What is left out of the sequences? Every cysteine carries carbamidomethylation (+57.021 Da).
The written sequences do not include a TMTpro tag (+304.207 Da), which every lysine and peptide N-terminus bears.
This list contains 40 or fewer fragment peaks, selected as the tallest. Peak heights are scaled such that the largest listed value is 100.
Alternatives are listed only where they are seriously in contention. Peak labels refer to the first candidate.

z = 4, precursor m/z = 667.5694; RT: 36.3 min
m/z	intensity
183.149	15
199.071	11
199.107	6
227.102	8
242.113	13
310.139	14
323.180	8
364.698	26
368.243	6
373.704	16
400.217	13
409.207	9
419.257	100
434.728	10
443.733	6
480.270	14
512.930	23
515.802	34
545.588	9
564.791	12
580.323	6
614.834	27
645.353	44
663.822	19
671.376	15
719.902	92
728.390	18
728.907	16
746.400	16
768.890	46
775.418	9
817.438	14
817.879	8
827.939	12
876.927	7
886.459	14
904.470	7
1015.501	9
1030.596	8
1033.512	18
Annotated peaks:
199.107 internal-PE-28
227.102 internal-PE
368.243 y3(2+)
419.257 b1
515.802 y6-98(2+)
545.588 y10(3+)
564.791 y6(2+)
580.323 y7-98(2+)
645.353 b3
663.822 y8-98(2+)
728.390 b4-18
746.400 b4
768.890 y10-98(2+)
817.438 b5
817.879 y10(2+)
876.927 y12-98(2+)
886.459 b6-18
904.470 b6
1015.501 b7-18
1030.596 y6-98
1033.512 b7
Sequence: NPETASEPLS(+79.97)EPES(+79.97)QRK 99%
Modified residues: phosphorylation on S10 and phosphorylation on S14; Precursor error: -0.1 ppm; Organism: Homo sapiens; Observed mass: 2666.248 Da

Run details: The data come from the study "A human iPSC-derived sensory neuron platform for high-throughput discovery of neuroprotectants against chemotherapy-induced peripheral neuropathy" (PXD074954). This one is from Homo sapiens. Recorded for this sample: run type: fraction series; extract: Fe-NTA phosphopeptide enrichment; fraction: 7. Protein cleavage by trypsin. The fragmentation method was HCD, and the measurements were made on Orbitrap Ascend.